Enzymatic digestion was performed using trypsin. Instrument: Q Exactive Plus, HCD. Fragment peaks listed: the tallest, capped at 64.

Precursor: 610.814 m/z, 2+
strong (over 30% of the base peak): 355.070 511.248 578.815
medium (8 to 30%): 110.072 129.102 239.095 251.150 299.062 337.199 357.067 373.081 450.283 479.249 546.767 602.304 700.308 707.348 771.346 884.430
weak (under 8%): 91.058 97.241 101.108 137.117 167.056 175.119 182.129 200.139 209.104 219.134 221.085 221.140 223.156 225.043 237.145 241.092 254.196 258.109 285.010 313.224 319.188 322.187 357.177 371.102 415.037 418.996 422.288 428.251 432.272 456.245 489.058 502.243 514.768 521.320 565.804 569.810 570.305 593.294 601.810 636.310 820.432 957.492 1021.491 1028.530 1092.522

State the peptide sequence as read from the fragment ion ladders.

Precursor (2+) at m/z 610.814: neutral mass 1219.613 Da.

Starting from water plus a proton (19.018), the y series reads from the C-terminus:
y1 175.119: +156.101 = R
y 700.308: +525.189 = a stretch that the mass alone does not identify
y 771.346: +71.038 = A
y 884.430: +113.084 = L/I
y 1021.491: +137.061 = H
y 1092.522: +71.031 = A
Delta (MH+ - last y): 128.10 = K

b series, read from the N-terminus, beginning at a proton (1.007):
b2 200.139: +199.132 = a gap that may be A + K (this step gives no order)
b3 337.199: +137.060 = H
b4 450.283: +113.084 = L/I
b5 521.320: +71.037 = A

Combined: KAHLA[525.189]R. These steps give only the mass of each gap. Any L could be I.

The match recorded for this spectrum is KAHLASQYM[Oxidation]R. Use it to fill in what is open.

SQYM[Oxidation] accounts for the 525.189 gap (calc. 525.189).
Calculated mass 1219.613 Da; observed 1219.613 Da.

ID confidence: firm
Peak labels: 101.108 (a1) | 110.072 (immonium H) | 175.119 (y1) | 182.129 (b2-H2O) | 200.139 (b2) | 319.188 (b3-H2O) | 322.187 (int(AHL)) | 337.199 (b3) | 422.288 (a4) | 432.272 (b4-H2O) | 450.283 (b4) | 479.249 (y8-CH4SO²⁺) | 502.243 (y8-H2O²⁺) | 511.248 (y8²⁺) | 514.768 (y9-CH4SO²⁺) | 521.320 (b5) | 546.767 (y9²⁺) | 578.815 (prec-CH4SO²⁺) | 601.810 (prec-H2O²⁺) | 602.304 (prec-NH3²⁺) | 636.310 (y5-CH4SO) | 700.308 (y5) | 707.348 (y6-CH4SO) | 771.346 (y6) | 820.432 (y7-CH4SO) | 884.430 (y7) | 957.492 (y8-CH4SO) | 1021.491 (y8) | 1028.530 (y9-CH4SO) | 1092.522 (y9)